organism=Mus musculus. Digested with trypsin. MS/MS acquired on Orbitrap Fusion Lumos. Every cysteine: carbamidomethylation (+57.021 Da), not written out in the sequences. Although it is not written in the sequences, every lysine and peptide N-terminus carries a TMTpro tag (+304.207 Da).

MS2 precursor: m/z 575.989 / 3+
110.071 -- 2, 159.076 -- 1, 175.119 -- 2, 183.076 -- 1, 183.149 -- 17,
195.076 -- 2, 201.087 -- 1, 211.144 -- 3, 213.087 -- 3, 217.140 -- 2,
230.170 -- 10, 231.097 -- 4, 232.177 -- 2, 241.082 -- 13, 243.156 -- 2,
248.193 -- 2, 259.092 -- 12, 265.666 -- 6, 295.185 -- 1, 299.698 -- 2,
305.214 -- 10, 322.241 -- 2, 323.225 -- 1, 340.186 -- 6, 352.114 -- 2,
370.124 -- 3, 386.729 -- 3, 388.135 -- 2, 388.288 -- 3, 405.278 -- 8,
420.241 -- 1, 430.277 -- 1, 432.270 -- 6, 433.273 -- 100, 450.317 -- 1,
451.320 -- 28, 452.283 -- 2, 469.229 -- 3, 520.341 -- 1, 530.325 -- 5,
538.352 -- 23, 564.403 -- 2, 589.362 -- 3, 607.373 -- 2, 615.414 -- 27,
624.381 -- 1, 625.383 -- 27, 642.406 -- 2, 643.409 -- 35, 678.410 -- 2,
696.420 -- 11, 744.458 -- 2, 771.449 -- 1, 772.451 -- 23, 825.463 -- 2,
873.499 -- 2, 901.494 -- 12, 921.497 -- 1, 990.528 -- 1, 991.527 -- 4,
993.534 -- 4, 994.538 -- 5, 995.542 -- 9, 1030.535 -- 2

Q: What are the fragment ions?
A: internal AS at 159.076, internal EA-H2O at 183.076, internal PI-CO at 183.149, internal EA at 201.087, internal PI at 211.144, internal EE-CO at 231.097, internal EE-H2O at 241.082, internal EE at 259.092, cleaved tag at 305.214, internal PIE at 340.186, internal EEE-H2O at 370.124, internal EEE at 388.135, a1 at 405.278, b1 at 433.273, y1 at 451.320, internal PIEE at 469.229, y2-H2O at 520.341, b2 at 530.325, y2 at 538.352, y3-H2O at 607.373, a3 at 615.414, y3 at 625.383, b3 at 643.409, y4-H2O at 678.410, y4 at 696.420, a4 at 744.458, b4 at 772.451, y5 at 825.463, a5 at 873.499, b5 at 901.494, b6 at 1030.535

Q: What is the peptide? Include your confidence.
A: QPIEEEASSK
ID confidence: 0.99

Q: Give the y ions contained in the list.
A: y1, y2, y3, y4 and y5.

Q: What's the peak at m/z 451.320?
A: Peak at m/z 451.320, assigned y1: the last residue (K), charge 1+.